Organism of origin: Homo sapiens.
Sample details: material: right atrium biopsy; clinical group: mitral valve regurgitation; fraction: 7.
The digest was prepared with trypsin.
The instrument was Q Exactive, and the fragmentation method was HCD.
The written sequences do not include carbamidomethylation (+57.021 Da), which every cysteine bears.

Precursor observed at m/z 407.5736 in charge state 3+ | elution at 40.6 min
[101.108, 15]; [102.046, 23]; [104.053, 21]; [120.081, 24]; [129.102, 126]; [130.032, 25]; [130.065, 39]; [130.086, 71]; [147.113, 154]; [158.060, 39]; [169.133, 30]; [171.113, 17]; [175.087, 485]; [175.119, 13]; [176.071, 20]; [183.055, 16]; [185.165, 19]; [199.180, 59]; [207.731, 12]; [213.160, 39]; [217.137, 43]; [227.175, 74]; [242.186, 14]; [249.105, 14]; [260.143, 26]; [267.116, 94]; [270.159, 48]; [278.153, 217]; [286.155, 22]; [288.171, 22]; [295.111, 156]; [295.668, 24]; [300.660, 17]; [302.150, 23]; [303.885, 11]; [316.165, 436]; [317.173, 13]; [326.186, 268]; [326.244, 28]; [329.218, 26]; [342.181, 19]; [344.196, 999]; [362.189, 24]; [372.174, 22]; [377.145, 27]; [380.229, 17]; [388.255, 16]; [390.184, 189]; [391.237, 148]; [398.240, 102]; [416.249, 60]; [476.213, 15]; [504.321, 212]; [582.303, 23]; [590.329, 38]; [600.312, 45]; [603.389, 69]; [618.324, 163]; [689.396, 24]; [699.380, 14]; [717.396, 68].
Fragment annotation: 147.113 (y1+ +K); 278.153 (y2+ +M); 391.237 (y3+ +L); 504.321 (y4+ +L); 603.389 (y5+ +V); 242.186 (b2+ +KL); 329.218 (b3+ +S); 416.249 (b4+ +S); 618.324 (b5+ +W(ox)); 717.396 (b6+ +V); 129.102 (y1-H2O+); 130.086 (y1-NH3+); 260.143 (y2-H2O+); 398.240 (b4-H2O+); 600.312 (b5-H2O+); 300.660 (b5-H2O++); 699.380 (b6-H2O+); 101.108 (a1+); 388.255 (a4+); 590.329 (a5+); 689.396 (a6+); 326.244 (int. VLL); 377.145 (int. SSW(ox)); 476.213 (int. SSW(ox)V); 104.053 (imm(M))
Sequence: KLSSW(ox)VLLMK
Certainty: 90%
Other candidates: n/a
Modifications: oxidation on W5
Calculated monoisotopic mass: 1219.6999 Da
Bonds covered: 8 of 9
From protein: Alpha-1-antitrypsin (SERPINA1, P01009)
Observed mass: 1219.699 Da
Stretches of unproven order: K1-L2